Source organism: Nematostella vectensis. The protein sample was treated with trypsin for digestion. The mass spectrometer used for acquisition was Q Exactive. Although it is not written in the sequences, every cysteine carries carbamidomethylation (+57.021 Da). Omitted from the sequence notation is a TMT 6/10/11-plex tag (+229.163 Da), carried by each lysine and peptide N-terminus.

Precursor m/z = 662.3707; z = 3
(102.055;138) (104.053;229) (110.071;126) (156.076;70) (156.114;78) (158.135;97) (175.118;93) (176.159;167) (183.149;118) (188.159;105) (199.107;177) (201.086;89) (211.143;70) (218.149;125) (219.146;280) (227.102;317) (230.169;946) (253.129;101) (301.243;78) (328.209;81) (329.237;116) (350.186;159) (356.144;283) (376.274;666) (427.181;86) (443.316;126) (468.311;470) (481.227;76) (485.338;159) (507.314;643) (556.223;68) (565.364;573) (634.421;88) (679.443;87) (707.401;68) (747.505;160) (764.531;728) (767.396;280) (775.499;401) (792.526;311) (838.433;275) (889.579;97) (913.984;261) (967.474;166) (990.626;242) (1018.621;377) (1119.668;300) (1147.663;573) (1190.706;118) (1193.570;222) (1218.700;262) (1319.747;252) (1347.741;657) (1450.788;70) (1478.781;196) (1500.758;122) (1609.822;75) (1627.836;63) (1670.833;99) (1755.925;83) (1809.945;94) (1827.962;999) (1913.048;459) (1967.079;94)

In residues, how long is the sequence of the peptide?
A total of 13 residues.

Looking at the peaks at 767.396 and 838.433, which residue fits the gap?
The gap equals 71.037 and corresponds to alanine (A), which has a residue mass of 71.037.

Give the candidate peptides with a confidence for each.
VRPPLPEEAEMMK (99%)

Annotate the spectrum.
102.055	Imm-E
104.053	Imm-M
183.149	internal-PL-CO
199.107	internal-PE-CO
201.086	internal-EA
211.143	internal-PL
227.102	internal-PE
230.169	cleaved tag
301.243	a(1)
329.237	b(1)
356.144	internal-PEE
376.274	y(1)
427.181	internal-PEEA
468.311	b(2)-NH3
485.338	b(2)
507.314	y(2)
556.223	internal-PEEAE
565.364	b(3)-NH3
679.443	b(4)
764.531	a(5)
767.396	y(4)
775.499	b(5)-NH3
792.526	b(5)
838.433	y(5)
889.579	b(6)
967.474	y(6)
990.626	a(7)
1018.621	b(7)
1119.668	a(8)
1147.663	b(8)
1190.706	a(9)
1193.570	y(8)
1218.700	b(9)
1319.747	a(10)
1347.741	b(10)
1450.788	a(11)
1478.781	b(11)
1500.758	y(11)
1609.822	b(12)

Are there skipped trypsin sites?
No site was missed.

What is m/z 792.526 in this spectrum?
The ion observed at m/z 792.526 is b(5). It represents the first 5 residues (VRPPL), charge 1+.

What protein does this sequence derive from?
NAD(P) transhydrogenase, mitochondrial (NEMVEDRAFT_v1g211039, A7SEI9), residues 65 to 77; it is shared, with other genes numbering 1.